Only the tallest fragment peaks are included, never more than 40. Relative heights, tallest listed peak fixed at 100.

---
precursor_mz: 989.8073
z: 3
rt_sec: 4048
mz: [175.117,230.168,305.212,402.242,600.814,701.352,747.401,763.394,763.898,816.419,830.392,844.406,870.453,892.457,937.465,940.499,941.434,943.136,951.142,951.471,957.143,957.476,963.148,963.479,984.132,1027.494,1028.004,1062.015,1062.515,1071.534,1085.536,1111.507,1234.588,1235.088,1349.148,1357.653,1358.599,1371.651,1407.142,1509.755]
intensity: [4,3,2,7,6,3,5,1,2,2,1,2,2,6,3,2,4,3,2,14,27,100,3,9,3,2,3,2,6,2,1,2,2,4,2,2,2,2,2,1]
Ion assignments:
175.117 y1
402.242 y3
701.352 y6
830.392 y7
600.814 y10^2+
763.394 y13^2+
1027.494 y18^2+
747.401 b4
1062.015 y19-98^2+
816.419 b5-98
1234.588 b20-98^2+
957.143 precursor-98^3+
984.132 precursor-17^3+
305.212 whole tag
763.898 y13^2+ isotope
1028.004 y18^2+ isotope
1062.515 y19-98^2+ isotope
1235.088 b20-98^2+ isotope
Likeliest peptide: [TMTpro]-GRNDS[Phospho]GEENVPLDLTREPSDNLR [90%]
Modified residues: a TMTpro tag on the N-terminus and phosphorylation on S5
Elemental formula: C112[13C]7H197N36[15N]2O48P
Precursor mass error: -1.8 ppm
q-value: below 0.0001
Precursor neutral mass: 2966.400 Da

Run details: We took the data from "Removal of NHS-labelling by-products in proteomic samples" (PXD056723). Species listed for the study: Homo sapiens and Bos taurus. Sample details: strain: Expi293; material: cell line tryptic peptides; treatment: pooled quench conditions; extract: phosphopeptide enriched (Zr IMAC); pooled channels: Tris, hydroxylamine, methylamine quench. Proteolytic enzyme: trypsin. Tandem mass spectra were obtained on Orbitrap Ascend by means of HCD fragmentation.